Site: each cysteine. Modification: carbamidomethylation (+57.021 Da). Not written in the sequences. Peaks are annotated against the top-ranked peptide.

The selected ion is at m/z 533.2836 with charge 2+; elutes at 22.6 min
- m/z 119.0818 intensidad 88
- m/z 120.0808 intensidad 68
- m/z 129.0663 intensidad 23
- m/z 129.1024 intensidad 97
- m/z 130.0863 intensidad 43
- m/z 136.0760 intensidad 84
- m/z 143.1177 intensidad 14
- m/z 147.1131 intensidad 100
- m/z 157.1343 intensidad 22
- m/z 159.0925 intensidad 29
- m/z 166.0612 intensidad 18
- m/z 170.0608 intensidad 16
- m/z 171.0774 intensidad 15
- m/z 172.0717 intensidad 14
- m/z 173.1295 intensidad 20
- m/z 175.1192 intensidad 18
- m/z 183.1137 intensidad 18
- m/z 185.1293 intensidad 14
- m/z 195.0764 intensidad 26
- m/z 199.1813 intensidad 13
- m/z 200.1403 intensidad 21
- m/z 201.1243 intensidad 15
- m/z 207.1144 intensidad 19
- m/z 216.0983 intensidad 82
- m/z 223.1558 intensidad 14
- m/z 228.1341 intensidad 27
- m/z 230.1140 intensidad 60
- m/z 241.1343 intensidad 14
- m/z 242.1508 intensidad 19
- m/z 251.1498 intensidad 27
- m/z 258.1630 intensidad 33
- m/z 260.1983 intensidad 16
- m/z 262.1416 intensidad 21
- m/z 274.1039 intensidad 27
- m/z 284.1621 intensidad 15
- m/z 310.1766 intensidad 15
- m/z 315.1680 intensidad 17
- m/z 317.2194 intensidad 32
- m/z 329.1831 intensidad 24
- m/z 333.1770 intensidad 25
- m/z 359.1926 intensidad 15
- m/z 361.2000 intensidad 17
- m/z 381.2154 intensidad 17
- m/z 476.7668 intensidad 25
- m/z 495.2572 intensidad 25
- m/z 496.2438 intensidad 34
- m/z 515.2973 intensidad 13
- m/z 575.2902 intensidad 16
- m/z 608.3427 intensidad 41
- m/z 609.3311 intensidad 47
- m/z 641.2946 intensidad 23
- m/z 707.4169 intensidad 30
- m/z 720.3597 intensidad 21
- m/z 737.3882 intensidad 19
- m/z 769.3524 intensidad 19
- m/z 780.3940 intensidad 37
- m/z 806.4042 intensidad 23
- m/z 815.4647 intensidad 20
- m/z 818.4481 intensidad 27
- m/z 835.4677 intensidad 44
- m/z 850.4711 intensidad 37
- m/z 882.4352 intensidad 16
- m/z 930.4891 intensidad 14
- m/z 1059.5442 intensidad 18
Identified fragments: 147.1131 -> y1, 262.1416 -> y2, 333.1770 -> y3, 496.2438 -> y4, 609.3311 -> y5, 737.3882 -> y6, 850.4711 -> y7, 216.0983 -> b2, 329.1831 -> b3, 129.1024 -> y1-H2O, 130.0863 -> y1-NH3, 315.1680 -> y3-H2O, 720.3597 -> y6-NH3, 136.0760 -> imm(Y)
Rank 1: TNLQLYADK
Estimated probability: 0.99
Chemical formula: C47H76N12O16
Calculated mass: 1064.5502 Da
Explained intensity: 35%
Backbone bonds with an ion: 7 of 8
Observed mass: 1064.553 Da

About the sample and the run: Conditions of this sample: organism: Plasmodium falciparum; strain: NF54; extract: streptavidin pull-down of biotinylated proteins; method: nanoLC-MS/MS Orbitrap Exploris 480 DDA positive mode. Digestion protease: trypsin. Ion dissociation was performed by HCD.